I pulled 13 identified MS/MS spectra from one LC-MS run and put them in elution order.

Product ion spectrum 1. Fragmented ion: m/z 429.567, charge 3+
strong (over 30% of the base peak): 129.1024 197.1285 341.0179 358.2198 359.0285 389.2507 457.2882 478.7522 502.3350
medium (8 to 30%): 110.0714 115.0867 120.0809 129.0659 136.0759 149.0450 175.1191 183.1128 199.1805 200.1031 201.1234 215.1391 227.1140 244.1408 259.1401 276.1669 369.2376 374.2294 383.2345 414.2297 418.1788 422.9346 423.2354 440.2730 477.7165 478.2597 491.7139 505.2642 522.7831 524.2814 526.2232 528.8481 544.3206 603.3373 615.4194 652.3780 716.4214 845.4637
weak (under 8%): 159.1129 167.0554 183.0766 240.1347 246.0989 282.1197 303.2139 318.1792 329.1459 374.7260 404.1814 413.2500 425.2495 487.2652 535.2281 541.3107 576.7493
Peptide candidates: {"EIAQELYHKR": "high"}
PTMs: none; Intensity explained: 22%; Bonds covered: 8 of 9; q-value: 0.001; Species: Homo sapiens
Ion assignments: 478.7522 = y(7)-NH3++, 845.4637 = y(6)+, 215.1391 = a(2)+, 175.1191 = y(1)+, 522.7831 = y(8)++, 603.3373 = y(4)+, 110.0714 = immonium H, 716.4214 = y(5)+, 440.2730 = y(3)+, 478.2597 = y(7)-H2O++, 414.2297 = y(6)-H2O++, 136.0759 = immonium Y, 423.2354 = y(6)++, 303.2139 = y(2)+, 487.2652 = y(7)++, 329.1459 = AQE internal

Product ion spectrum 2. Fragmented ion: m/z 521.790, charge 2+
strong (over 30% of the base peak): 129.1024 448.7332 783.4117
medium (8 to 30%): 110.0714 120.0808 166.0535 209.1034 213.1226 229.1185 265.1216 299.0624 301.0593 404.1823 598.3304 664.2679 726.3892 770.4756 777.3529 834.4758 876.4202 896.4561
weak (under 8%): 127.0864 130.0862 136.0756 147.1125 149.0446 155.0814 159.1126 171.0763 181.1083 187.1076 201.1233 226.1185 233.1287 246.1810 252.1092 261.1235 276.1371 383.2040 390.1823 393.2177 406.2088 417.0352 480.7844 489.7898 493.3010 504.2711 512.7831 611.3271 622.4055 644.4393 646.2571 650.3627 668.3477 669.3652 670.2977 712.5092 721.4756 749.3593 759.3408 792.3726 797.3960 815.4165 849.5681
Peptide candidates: {"AHSIQIM(+15.99)KV": "fairly high"}
PTMs: oxidation on M7; Intensity explained: 15%; Bonds covered: 3 of 8; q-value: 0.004; Species: Homo sapiens
Ion assignments: 209.1034 = b(2)+, 110.0714 = immonium H, 834.4758 = y(7)+, 770.4756 = y(7)-CH4SO+, 797.3960 = b(7)+, 181.1083 = a(2)+, 489.7898 = parent-CH4SO++, 512.7831 = parent-H2O++, 246.1810 = y(2)+, 650.3627 = b(6)+, 393.2177 = y(3)+

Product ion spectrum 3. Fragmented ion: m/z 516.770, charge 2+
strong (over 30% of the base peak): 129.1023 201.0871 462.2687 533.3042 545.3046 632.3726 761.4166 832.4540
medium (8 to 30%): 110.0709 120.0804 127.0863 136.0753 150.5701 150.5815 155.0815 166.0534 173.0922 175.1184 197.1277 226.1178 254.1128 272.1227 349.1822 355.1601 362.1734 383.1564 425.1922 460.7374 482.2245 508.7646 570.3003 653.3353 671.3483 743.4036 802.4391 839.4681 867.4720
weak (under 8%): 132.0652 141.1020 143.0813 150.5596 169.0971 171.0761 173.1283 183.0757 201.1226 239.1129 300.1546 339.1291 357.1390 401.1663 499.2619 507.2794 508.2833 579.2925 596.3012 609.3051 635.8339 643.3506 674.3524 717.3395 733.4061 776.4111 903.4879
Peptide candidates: {"EAAEVALSSR": "high"}
PTMs: none; Intensity explained: 50%; Bonds covered: 8 of 9; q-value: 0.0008; Species: Homo sapiens
Ion assignments: 533.3042 = y(5)+, 632.3726 = y(6)+, 201.0871 = b(2)+, 832.4540 = y(8)+, 462.2687 = y(4)+, 761.4166 = y(7)+, 383.1564 = b(4)-H2O+, 173.0922 = a(2)+, 349.1822 = y(3)+, 482.2245 = b(5)-H2O+, 272.1227 = b(3)+, 175.1184 = y(1)+, 254.1128 = b(3)-H2O+, 743.4036 = y(7)-H2O+, 201.1226 = LS internal, 300.1546 = AEV internal, 183.0757 = b(2)-H2O+, 143.0813 = AA internal, 401.1663 = b(4)+, 903.4879 = y(9)+, 173.1283 = LS-CO internal
Likely also present: NRDLATPVM(+15.99) [z=2] - 166.0534 = y(1)+, 362.1734 = y(3)+, 499.2619 = b(4)+, 570.3003 = b(5)+, 671.3483 = b(6)+, 867.4720 = b(8)+

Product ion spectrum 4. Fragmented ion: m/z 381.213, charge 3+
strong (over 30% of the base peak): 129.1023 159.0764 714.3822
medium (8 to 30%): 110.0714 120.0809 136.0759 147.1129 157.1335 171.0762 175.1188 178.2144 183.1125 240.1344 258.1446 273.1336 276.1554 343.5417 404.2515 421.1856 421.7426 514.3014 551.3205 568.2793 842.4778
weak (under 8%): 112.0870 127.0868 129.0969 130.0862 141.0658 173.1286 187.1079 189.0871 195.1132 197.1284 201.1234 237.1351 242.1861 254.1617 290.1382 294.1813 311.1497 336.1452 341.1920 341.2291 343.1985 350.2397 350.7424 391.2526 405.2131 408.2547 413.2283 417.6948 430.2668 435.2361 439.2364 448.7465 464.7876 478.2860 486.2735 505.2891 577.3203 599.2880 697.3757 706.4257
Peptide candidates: {"DAIKYFKEK": "high"}
PTMs: none; Intensity explained: 51%; Bonds covered: 7 of 8; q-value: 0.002; Species: Homo sapiens
Ion assignments: 129.1023 = y(1)-H2O+, 159.0764 = a(2)+, 714.3822 = y(5)+, 120.0809 = immonium F, 136.0759 = immonium Y, 258.1446 = y(2)-H2O+, 147.1129 = y(1)+, 842.4778 = y(6)+, 404.2515 = y(3)+, 421.7426 = y(6)++, 551.3205 = y(4)+, 276.1554 = y(2)+, 568.2793 = YFKE internal, 130.0862 = y(1)-NH3+, 413.2283 = y(6)-NH3++, 505.2891 = y(8)-NH3++, 478.2860 = y(7)++, 405.2131 = FKE internal, 439.2364 = KYF internal

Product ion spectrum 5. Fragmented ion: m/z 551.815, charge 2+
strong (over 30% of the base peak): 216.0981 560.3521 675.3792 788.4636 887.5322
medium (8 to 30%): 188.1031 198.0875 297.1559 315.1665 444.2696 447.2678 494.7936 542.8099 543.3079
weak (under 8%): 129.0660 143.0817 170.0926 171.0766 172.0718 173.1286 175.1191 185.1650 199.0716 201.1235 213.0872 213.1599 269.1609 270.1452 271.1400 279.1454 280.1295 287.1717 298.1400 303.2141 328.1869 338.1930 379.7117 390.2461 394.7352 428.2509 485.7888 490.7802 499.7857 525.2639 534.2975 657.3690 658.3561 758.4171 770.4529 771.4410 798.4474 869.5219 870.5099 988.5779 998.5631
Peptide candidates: {"NTVIDLGSKR": "high"}
PTMs: none; Intensity explained: 91%; Bonds covered: 9 of 9; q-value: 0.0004; Species: Homo sapiens
Ion assignments: 788.4636 = y(7)+, 675.3792 = y(6)+, 887.5322 = y(8)+, 216.0981 = b(2)+, 560.3521 = y(5)+, 297.1559 = b(3)-H2O+, 315.1665 = b(3)+, 188.1031 = a(2)+, 447.2678 = y(4)+, 444.2696 = y(8)++, 543.3079 = parent-H2O++ isotope, 542.8099 = parent-H2O++, 198.0875 = b(2)-H2O+, 494.7936 = y(9)++, 394.7352 = y(7)++, 175.1191 = y(1)+, 287.1717 = a(3)+, 185.1650 = VI-CO internal, 657.3690 = y(6)-H2O+, 298.1400 = b(3)-NH3+, 173.1286 = TV-CO internal, 201.1235 = TV internal, 770.4529 = y(7)-H2O+, 428.2509 = b(4)+, 390.2461 = y(3)+, 328.1869 = VID internal, 771.4410 = y(7)-NH3+, 988.5779 = y(9)+, 485.7888 = y(9)-H2O++, 213.1599 = VI internal, 658.3561 = y(6)-NH3+, 525.2639 = b(5)-H2O+, 870.5099 = y(8)-NH3+, 199.0716 = b(2)-NH3+, 338.1930 = y(6)++, 303.2141 = y(2)+, 869.5219 = y(8)-H2O+

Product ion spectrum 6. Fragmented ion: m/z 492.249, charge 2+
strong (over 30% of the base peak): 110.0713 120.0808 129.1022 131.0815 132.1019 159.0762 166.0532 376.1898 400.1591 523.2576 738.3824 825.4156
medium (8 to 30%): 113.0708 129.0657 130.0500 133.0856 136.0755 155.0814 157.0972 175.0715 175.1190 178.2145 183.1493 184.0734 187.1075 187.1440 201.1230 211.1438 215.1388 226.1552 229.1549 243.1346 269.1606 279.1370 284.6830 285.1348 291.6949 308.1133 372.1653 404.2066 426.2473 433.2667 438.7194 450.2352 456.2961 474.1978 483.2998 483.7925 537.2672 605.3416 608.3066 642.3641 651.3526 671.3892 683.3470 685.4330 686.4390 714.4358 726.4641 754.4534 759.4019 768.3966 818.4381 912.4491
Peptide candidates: {"ASSSKFPLM(+15.99)": "high"}
PTMs: oxidation on M9; Intensity explained: 41%; Bonds covered: 8 of 8; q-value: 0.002; Species: Homo sapiens
Ion assignments: 166.0532 = y(1)+, 376.1898 = y(3)+, 825.4156 = y(7)+, 131.0815 = a(2)+, 159.0762 = b(2)+, 523.2576 = y(4)+, 120.0808 = immonium F, 738.3824 = y(6)+, 279.1370 = y(2)+, 608.3066 = b(6)+, 651.3526 = y(5)+, 912.4491 = y(8)+, 818.4381 = b(8)+, 215.1388 = y(2)-CH4SO+, 450.2352 = SSKF internal, 404.2066 = y(7)-H2O++

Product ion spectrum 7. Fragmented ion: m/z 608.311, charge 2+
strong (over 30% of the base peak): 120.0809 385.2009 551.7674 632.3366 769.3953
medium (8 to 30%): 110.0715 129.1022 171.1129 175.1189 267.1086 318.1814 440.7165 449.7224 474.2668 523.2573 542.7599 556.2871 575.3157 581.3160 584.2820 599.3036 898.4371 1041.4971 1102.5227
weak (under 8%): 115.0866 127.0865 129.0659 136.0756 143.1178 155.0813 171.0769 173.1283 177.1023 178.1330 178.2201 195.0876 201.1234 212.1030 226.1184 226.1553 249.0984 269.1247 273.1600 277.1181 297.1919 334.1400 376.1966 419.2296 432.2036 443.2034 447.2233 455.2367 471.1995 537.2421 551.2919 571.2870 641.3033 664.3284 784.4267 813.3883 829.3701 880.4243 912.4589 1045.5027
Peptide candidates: {"IGFEHGTAVER": "high"}
PTMs: none; Intensity explained: 81%; Bonds covered: 10 of 10; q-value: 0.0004; Species: Homo sapiens
Ion assignments: 632.3366 = y(6)+, 769.3953 = y(7)+, 551.7674 = y(10)++, 385.2009 = y(7)++, 120.0809 = immonium F, 898.4371 = y(8)+, 523.2573 = y(9)++, 599.3036 = parent-H2O++, 575.3157 = y(5)+, 175.1189 = y(1)+, 449.7224 = y(8)++, 584.2820 = b(5)+, 440.7165 = y(8)-H2O++, 110.0715 = immonium H, 556.2871 = a(5)+, 1102.5227 = y(10)+, 318.1814 = b(3)+, 474.2668 = y(4)+, 542.7599 = y(10)-H2O++, 171.1129 = b(2)+, 1041.4971 = b(10)+, 267.1086 = EH internal, 376.1966 = y(7)-H2O++, 1045.5027 = y(9)+, 249.0984 = EH-H2O internal, 419.2296 = a(4)+, 447.2233 = b(4)+, 813.3883 = b(8)+, 277.1181 = FE internal, 641.3033 = b(6)+, 334.1400 = GFE internal, 880.4243 = y(8)-H2O+, 195.0876 = HG internal, 912.4589 = b(9)+, 143.1178 = a(2)+, 471.1995 = GFEH internal

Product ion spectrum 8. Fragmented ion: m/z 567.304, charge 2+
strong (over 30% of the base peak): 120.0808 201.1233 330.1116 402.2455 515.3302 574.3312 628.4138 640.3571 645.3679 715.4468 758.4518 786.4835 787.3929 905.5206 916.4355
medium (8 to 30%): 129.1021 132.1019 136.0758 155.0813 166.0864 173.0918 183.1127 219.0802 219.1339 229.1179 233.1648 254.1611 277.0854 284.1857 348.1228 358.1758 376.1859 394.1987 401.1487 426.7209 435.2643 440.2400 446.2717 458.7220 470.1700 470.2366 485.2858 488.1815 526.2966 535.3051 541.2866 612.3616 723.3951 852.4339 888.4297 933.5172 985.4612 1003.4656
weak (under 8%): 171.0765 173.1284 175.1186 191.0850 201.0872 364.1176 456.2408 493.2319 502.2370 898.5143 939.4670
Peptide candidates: {"EAM(+15.99)ASIINRL": "high"}
PTMs: oxidation on M3; Intensity explained: 35%; Bonds covered: 7 of 9; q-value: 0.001; Species: Homo sapiens
Ion assignments: 715.4468 = y(6)+, 330.1116 = b(3)-H2O+, 786.4835 = y(7)+, 515.3302 = y(4)+, 628.4138 = y(5)+, 402.2455 = y(3)+, 132.1019 = y(1)+, 401.1487 = b(4)-H2O+, 348.1228 = b(3)+, 933.5172 = y(8)+, 488.1815 = b(5)-H2O+, 535.3051 = parent-CH4SO++, 173.0918 = a(2)+, 201.0872 = b(2)+
Likely also present: RPWTVM(+15.99)ESL [z=2] - 219.1339 = y(2)+, 254.1611 = b(2)+, 440.2400 = b(3)+, 541.2866 = b(4)+, 640.3571 = b(5)+, 787.3929 = b(6)+, 916.4355 = b(7)+, 1003.4656 = b(8)+

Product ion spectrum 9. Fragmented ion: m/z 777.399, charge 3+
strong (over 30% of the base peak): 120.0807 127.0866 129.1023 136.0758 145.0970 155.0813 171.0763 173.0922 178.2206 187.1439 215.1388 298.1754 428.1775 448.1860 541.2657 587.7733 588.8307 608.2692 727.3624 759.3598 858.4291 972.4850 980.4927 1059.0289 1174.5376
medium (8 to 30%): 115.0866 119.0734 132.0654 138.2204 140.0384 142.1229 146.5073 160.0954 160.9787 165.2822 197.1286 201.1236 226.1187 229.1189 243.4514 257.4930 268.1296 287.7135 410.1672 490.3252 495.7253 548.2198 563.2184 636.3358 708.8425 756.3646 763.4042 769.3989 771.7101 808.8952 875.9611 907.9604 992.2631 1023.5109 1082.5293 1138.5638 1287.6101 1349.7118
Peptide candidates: {"LTTAEVVVTEIPKEEKDPGM(+15.99)GA": "high"}
PTMs: oxidation on M20; Intensity explained: 38%; Bonds covered: 10 of 21; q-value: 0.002; Species: Homo sapiens
Ion assignments: 1174.5376 = y(11)+, 858.4291 = y(16)++, 448.1860 = y(5)+, 187.1439 = a(2)+, 587.7733 = y(11)++, 727.3624 = y(14)-CH4SO++, 298.1754 = b(3)-H2O+, 759.3598 = y(14)++, 972.4850 = y(18)++, 215.1388 = b(2)+, 907.9604 = y(17)++, 808.8952 = y(15)++, 197.1286 = b(2)-H2O+, 875.9611 = y(17)-CH4SO++, 708.8425 = y(13)++, 563.2184 = y(6)+

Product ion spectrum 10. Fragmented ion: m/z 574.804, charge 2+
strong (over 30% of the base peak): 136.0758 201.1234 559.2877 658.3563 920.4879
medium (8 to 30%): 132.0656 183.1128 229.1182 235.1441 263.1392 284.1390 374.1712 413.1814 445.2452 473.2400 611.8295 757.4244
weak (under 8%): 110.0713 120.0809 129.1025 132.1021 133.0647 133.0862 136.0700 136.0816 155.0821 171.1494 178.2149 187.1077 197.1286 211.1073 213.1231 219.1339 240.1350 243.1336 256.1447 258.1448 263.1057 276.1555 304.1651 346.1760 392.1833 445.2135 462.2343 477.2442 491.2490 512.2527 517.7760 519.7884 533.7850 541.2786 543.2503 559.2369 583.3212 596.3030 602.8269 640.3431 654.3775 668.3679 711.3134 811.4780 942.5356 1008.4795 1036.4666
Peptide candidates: {"EVYVVPWEK": "high"}
PTMs: none; Intensity explained: 72%; Bonds covered: 6 of 8; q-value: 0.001; Species: Homo sapiens
Ion assignments: 559.2877 = y(4)+, 658.3563 = y(5)+, 201.1234 = a(2)+, 136.0758 = immonium Y, 920.4879 = y(7)+, 757.4244 = y(6)+, 235.1441 = VY-CO internal, 374.1712 = b(3)-H2O+, 229.1182 = b(2)+, 413.1814 = PWE internal, 263.1392 = VY internal, 473.2400 = b(4)-H2O+, 284.1390 = PW internal, 211.1073 = b(2)-H2O+, 462.2343 = y(3)+, 392.1833 = b(3)+, 129.1025 = y(1)-H2O+, 640.3431 = y(5)-H2O+, 276.1555 = y(2)+, 258.1448 = y(2)-H2O+, 256.1447 = PW-CO internal, 512.2527 = VPWE internal, 541.2786 = y(4)-H2O+, 197.1286 = VP internal, 491.2490 = b(4)+

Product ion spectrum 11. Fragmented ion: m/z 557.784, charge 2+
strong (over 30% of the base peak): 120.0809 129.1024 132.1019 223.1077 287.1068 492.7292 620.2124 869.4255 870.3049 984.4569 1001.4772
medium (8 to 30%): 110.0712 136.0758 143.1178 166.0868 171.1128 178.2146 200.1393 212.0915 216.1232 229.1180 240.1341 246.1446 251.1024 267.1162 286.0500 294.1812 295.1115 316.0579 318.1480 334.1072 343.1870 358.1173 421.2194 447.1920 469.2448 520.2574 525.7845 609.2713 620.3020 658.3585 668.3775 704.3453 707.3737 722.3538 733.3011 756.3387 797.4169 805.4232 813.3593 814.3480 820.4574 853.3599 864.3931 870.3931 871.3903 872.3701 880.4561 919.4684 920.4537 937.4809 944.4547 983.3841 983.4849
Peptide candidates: {"IGM(+15.99)EKFFNI": "high"}
PTMs: oxidation on M3; Intensity explained: 48%; Bonds covered: 7 of 8; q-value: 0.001
Ion assignments: 984.4569 = y(8)-NH3+, 1001.4772 = y(8)+, 132.1019 = y(1)+, 120.0809 = immonium F, 492.7292 = y(8)-NH3++, 869.4255 = b(7)+, 171.1128 = b(2)+, 722.3538 = b(6)+, 246.1446 = y(2)+, 229.1180 = y(2)-NH3+, 937.4809 = y(8)-CH4SO+, 797.4169 = y(6)+, 525.7845 = parent-CH4SO++, 318.1480 = b(3)+, 944.4547 = y(7)+, 805.4232 = b(7)-CH4SO+, 143.1178 = a(2)+, 919.4684 = b(8)-CH4SO+, 668.3775 = y(5)+, 447.1920 = b(4)+, 334.1072 = GM(+15.99)E internal, 704.3453 = b(6)-H2O+, 880.4561 = y(7)-CH4SO+, 658.3585 = b(6)-CH4SO+

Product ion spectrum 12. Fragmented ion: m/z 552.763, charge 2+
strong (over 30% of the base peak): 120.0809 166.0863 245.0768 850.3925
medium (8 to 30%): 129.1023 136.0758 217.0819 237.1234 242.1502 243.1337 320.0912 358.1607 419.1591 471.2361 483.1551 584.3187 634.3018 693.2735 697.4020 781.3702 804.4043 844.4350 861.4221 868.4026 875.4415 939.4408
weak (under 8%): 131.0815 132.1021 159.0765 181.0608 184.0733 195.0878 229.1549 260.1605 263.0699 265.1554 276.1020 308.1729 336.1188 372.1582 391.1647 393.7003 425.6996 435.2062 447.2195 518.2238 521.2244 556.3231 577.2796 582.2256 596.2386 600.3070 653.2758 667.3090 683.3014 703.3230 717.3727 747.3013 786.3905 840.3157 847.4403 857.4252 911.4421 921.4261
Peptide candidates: {"KPM(+15.99)GFGFSAF": "high"}
PTMs: oxidation on M3; Intensity explained: 49%; Bonds covered: 5 of 9; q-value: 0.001; Species: Homo sapiens
Ion assignments: 166.0863 = y(1)+, 120.0809 = immonium F, 850.3925 = b(8)-H2O+, 939.4408 = b(9)+, 868.4026 = b(8)+, 875.4415 = b(9)-CH4SO+, 237.1234 = y(2)+, 804.4043 = b(8)-CH4SO+, 781.3702 = b(7)+, 634.3018 = b(6)+, 717.3727 = b(7)-CH4SO+, 425.6996 = b(8)-H2O++, 921.4261 = b(9)-H2O+, 159.0765 = SA internal, 911.4421 = a(9)+, 577.2796 = b(5)+, 653.2758 = PM(+15.99)GFGF internal, 131.0815 = SA-CO internal
Likely also present: DEIYGDM(+15.99)VF [z=2] - 245.0768 = b(2)+, 265.1554 = y(2)+, 358.1607 = b(3)+, 521.2244 = b(4)+, 693.2735 = b(6)+, 747.3013 = y(6)+

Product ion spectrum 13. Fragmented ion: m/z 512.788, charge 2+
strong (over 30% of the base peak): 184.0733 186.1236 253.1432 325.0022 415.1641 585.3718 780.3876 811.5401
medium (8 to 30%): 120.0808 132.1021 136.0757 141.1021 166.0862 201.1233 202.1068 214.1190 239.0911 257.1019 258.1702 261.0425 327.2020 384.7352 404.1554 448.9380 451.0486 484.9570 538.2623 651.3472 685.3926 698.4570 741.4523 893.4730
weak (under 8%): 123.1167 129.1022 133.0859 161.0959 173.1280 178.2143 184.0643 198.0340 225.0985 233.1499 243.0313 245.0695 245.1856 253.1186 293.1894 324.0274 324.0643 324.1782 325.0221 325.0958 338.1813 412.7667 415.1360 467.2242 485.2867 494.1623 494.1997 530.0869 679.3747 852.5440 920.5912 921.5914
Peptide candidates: {"SHLEALEIL": "fairly high"}
PTMs: none; Intensity explained: 14%; Bonds covered: 7 of 8; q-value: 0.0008; Species: Homo sapiens
Ion assignments: 780.3876 = b(7)+, 538.2623 = b(5)+, 132.1021 = y(1)+, 651.3472 = b(6)+, 893.4730 = b(8)+, 467.2242 = b(4)+, 245.1856 = y(2)+, 225.0985 = b(2)+, 338.1813 = b(3)+

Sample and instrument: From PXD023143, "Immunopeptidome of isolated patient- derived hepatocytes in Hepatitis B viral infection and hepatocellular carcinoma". organism=Homo sapiens. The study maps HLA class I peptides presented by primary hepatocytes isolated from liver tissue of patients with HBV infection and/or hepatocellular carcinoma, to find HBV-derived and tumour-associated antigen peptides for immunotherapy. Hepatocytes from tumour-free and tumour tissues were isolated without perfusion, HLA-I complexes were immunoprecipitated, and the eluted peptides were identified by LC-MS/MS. Sample conditions: extract: HLA-I bound peptides (immunoprecipitation). A protease was not used on the sample before the peptides were measured. Recorded with HCD fragmentation (instrument: Orbitrap Fusion Lumos).